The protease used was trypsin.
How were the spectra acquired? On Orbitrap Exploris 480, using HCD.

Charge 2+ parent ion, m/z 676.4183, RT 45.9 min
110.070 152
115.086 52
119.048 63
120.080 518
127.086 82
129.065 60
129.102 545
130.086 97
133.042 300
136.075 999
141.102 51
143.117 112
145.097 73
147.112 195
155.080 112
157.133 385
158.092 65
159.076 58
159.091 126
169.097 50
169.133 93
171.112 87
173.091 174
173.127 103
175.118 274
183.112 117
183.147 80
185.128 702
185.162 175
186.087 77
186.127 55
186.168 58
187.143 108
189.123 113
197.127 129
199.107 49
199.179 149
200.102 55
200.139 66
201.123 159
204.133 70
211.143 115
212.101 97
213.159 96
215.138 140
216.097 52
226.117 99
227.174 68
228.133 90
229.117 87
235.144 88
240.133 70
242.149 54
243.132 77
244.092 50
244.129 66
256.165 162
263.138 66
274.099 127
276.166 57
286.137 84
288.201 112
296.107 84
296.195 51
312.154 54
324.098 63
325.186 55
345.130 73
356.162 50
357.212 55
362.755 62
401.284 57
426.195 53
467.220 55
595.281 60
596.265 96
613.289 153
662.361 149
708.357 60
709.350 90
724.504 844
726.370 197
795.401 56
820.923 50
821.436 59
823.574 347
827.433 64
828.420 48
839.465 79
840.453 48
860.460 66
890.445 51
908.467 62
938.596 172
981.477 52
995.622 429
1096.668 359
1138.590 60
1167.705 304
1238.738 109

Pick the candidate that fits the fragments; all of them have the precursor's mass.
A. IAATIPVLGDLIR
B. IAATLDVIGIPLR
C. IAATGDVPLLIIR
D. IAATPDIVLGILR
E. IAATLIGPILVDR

IAATGDVPLLIIR, option C.

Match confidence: near certain
Explained peaks:
157.133	a2+
158.092	y1-NH3+
175.118	y1+
185.128	b2+
226.117	AAT-H2O internal
244.129	AAT internal
256.165	b3+
288.201	y2+
312.154	DVP internal
357.212	b4+
362.755	y6++
401.284	y3+
724.504	y6+
823.574	y7+
938.596	y8+
995.622	y9+
1096.668	y10+
1167.705	y11+
1238.738	y12+